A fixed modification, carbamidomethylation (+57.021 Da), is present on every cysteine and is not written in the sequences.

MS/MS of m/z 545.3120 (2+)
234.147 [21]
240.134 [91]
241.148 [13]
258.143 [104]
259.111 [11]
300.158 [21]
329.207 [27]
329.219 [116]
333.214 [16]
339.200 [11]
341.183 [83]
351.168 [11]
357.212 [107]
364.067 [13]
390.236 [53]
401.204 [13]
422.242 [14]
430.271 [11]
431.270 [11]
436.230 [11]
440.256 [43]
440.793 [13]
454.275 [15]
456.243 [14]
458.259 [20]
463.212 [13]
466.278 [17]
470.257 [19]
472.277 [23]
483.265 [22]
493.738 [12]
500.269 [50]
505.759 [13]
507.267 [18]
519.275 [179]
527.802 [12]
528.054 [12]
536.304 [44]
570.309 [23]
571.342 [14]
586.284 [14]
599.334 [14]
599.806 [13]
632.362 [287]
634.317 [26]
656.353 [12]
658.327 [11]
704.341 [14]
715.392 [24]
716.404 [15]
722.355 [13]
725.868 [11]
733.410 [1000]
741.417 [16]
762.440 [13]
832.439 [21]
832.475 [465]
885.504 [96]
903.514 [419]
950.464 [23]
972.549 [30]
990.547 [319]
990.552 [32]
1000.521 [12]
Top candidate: VSAVTLEGVSK (confidence 0.99)
Molecular formula: C47H84N12O17 | Error: +1.6 ppm | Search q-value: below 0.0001 | Protein: ABC transporter ATP-binding protein (CCNA_03408, A0A0H3CC83) | Organism: Caulobacter vibrioides | Observed mass: 1088.609 Da
Annotation: 234.147 = y(2), 333.214 = y(3), 390.236 = y(4), 519.275 = y(5), 632.362 = y(6), 733.410 = y(7), 832.475 = y(8), 903.514 = y(9), 990.547 = y(10), 258.143 = b(3), 357.212 = b(4), 458.259 = b(5), 571.342 = b(6), 715.392 = y(7)-H2O, 885.504 = y(9)-H2O, 972.549 = y(10)-H2O, 240.134 = b(3)-H2O, 339.200 = b(4)-H2O, 440.256 = b(5)-H2O, 329.219 = a(4), 536.304 = parent-H2O(2+), 300.158 = int(LEG), 401.204 = int(TLEG)

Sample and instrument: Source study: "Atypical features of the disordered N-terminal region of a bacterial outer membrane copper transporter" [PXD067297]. The sample comes from Caulobacter vibrioides NA1000. Recorded for this sample: strain: NA1000; medium: PYE. Digestion: trypsin. Instrument = timsTOF Pro.